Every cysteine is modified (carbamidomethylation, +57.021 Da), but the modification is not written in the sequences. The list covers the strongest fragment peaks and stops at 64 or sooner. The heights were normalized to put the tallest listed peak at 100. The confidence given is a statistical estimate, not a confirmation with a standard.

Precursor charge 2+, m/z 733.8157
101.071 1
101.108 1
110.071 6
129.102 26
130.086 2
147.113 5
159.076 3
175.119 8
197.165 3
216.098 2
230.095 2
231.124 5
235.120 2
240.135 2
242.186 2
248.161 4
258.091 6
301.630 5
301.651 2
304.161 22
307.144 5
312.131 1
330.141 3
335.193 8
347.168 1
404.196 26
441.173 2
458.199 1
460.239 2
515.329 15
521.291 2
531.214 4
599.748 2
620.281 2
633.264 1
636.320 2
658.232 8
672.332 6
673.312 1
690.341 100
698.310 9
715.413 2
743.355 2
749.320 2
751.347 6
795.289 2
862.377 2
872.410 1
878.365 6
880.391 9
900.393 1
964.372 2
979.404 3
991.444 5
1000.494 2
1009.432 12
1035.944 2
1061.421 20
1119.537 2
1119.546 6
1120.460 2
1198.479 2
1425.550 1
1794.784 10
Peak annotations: [(147.113, "y1+ +K"), (248.161, "y2+ +T"), (335.193, "y3+ +S"), (521.291, "y5+ +SV"), (636.320, "y6+ +D"), (751.347, "y7+ +D"), (880.391, "y8+ +E"), (1009.432, "y9+ +E"), (159.076, "b2+ +TG"), (216.098, "b3+ +G"), (330.141, "b4+ +N"), (458.199, "b5+ +Q"), (129.102, "y1-H2O+"), (130.086, "y1-NH3+"), (862.377, "y8-H2O+"), (1120.460, "y10-NH3+"), (312.131, "b4-H2O+"), (441.173, "b5-NH3+"), (101.071, "imm Q"), (101.108, "imm K")]
Best candidate: TGGNQEEDDSVSTK
Match probability: 99%
Chemical formula: C56H91N17O29 | Precursor mass error: -0.0 ppm | Matched intensity: 23% | Bond coverage: 11 of 13 | Protein: Adipocyte enhancer-binding protein 1 isoform X1 (aebp1.S, A0A1L8GRV7) | Protein's organism: Xenopus laevis

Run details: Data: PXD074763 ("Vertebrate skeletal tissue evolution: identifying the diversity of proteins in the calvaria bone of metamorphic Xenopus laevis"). The sample comes from Xenopus laevis. Experimental condition: material: calvaria bone (frontoparietal); time: stage NF60 (metamorphic tadpole). Cleaved with trypsin. The peptides were measured on Q Exactive HF-X. Multiply charged fragments may be listed at their singly charged m/z, since the data were charge-deconvoluted.